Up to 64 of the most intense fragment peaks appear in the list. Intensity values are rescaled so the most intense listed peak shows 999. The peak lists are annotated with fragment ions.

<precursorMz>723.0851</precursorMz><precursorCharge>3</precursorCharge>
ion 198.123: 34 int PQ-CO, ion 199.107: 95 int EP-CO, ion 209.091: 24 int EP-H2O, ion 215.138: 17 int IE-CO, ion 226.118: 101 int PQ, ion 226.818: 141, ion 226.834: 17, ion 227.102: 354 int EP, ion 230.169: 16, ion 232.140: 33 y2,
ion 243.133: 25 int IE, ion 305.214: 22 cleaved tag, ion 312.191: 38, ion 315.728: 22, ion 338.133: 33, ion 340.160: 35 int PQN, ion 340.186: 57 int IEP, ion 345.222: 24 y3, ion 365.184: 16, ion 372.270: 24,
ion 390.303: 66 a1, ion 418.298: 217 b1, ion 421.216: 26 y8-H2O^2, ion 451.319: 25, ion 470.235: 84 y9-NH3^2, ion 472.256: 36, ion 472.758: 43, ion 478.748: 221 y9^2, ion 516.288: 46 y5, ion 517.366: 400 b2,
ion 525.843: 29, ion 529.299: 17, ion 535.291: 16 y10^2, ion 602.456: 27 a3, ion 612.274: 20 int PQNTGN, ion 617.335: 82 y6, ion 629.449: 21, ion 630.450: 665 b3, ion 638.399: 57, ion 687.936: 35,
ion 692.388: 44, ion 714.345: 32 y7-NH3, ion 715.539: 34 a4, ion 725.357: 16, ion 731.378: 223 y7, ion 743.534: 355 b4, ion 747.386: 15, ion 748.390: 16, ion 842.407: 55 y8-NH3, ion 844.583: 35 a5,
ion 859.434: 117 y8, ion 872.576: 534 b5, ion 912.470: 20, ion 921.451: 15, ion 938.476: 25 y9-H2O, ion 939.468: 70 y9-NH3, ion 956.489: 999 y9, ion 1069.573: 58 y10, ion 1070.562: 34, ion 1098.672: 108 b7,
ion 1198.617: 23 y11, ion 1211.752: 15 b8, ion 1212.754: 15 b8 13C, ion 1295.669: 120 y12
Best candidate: (tmtpro)-IVLIEPEIPQNTGNIGR [0.99]
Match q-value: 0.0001
Protein: Putative tRNA (cytidine(34)-2'-O)-methyltransferase (cspR, Q6MR30)
Position in protein: 10-26
Neutral mass: 2166.233 Da
Stretches of unproven order: G13-N14, G16-R17

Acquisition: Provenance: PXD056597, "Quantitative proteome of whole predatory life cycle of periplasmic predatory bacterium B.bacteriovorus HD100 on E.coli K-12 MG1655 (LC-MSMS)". The sample was prepared from Bdellovibrio bacteriovorus HD100. Experimental condition: strain: HD100 and K-12 MG1655; material: cell pellet; genotype: wild type; medium: Ca/HEPES buffer. Enzymatic digestion was performed using trypsin. Instrument for these spectra: Orbitrap Fusion Lumos.